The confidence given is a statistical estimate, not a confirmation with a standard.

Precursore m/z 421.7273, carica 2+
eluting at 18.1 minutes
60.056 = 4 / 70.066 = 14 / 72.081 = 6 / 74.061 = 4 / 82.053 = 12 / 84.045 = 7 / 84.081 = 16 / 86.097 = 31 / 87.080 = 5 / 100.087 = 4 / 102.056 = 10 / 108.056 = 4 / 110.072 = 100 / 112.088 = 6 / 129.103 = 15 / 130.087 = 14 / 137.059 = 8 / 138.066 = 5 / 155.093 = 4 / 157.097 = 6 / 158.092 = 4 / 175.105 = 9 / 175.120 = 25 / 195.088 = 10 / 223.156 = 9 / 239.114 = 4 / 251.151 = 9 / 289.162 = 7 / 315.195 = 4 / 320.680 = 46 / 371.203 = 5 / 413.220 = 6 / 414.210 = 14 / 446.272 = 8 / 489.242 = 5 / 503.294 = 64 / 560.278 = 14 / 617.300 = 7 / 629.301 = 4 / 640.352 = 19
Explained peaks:
mz,ion
175.120,y(1)
446.272,y(4)
503.294,y(5)
640.352,y(6)
320.680,y(6)(2+)
371.203,y(7)(2+)
158.092,y(1)-NH3
74.061,a(1)
175.105,a(2)
195.088,internal-HG
239.114,internal-TH
86.097,imm L/I
110.072,imm H
112.088,imm R-NH3
Candidates:
#1 TTHGSALR (prob. 0.99)
Mods: none
Formula: C34H59N13O12
Monoisotopic mass: 841.4406 Da
Share of listed intensity explained: 61%
Cleavages seen: 5 of 7
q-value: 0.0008
Taxon: Mus musculus
Order not shown by the fragments: S5-L7

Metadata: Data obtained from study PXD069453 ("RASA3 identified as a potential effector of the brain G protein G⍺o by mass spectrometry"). The sample was taken from Mus musculus. Experimental condition: material: whole brain lysate immunoprecipitate; treatment: anti-Gαo IP, GDP; dose: 100 µM nucleotide; extract: gel plug in-gel tryptic digest. Digestion protease: trypsin. What were the spectra measured on? Q Exactive Plus.